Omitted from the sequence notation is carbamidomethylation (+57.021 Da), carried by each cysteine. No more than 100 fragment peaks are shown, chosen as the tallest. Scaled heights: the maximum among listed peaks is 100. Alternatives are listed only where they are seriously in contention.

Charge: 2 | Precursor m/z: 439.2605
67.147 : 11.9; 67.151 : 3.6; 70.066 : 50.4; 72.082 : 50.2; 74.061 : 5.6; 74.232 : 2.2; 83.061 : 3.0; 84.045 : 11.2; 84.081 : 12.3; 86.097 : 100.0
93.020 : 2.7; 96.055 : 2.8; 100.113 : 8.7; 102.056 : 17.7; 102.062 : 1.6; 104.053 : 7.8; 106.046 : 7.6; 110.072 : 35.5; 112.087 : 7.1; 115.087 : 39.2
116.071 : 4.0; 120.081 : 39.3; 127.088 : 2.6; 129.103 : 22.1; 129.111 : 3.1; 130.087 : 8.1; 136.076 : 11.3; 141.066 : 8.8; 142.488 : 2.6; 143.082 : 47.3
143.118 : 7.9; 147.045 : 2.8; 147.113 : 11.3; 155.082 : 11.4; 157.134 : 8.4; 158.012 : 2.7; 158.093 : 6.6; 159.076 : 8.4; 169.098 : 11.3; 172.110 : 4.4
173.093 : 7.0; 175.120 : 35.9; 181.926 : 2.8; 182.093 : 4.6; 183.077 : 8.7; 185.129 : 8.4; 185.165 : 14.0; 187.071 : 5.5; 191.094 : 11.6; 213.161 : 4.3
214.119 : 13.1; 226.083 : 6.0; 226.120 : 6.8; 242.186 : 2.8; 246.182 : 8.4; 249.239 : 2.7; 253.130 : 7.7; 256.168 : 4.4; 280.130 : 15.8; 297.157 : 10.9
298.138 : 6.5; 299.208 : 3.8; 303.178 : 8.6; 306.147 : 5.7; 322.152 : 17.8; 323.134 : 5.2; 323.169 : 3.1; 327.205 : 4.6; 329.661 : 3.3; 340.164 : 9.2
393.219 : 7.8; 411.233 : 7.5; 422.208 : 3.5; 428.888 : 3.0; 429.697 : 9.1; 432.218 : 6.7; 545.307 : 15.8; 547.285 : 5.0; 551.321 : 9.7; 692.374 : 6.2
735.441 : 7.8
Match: AAALAAYVK
Certainty: fairly confident
PTMs: none
Elemental formula: C41H68N10O11
Calculated monoisotopic mass: 876.5069 Da
Mass error: -0.5 ppm
Intensity explained: 38%
Bonds covered: 5 of 8
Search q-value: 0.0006
Organism: Streptomyces rimosus
Neutral mass: 876.506 Da
Matched peaks:
72.082: Imm-V
84.081: Imm-K-NH3
86.097: Imm-L/I
115.087: a2
129.103: y1-H2O
130.087: y1-NH3
136.076: Imm-Y
143.082: b2
147.113: y1
214.119: b3
246.182: y2
256.168: int(AAL)
299.208: a4
306.147: int(AAY)
327.205: b4
551.321: y5
735.441: y7

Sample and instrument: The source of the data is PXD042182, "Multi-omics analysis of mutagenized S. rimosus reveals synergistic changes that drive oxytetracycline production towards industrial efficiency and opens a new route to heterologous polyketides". Sample organism: Streptomyces rimosus subsp. rimosus. Experimental condition: material: cells. Proteolysis: trypsin. MS used: Q Exactive HF. Peaks come from MaxQuant's processed lists, in which most multiply charged fragments are given as 1+.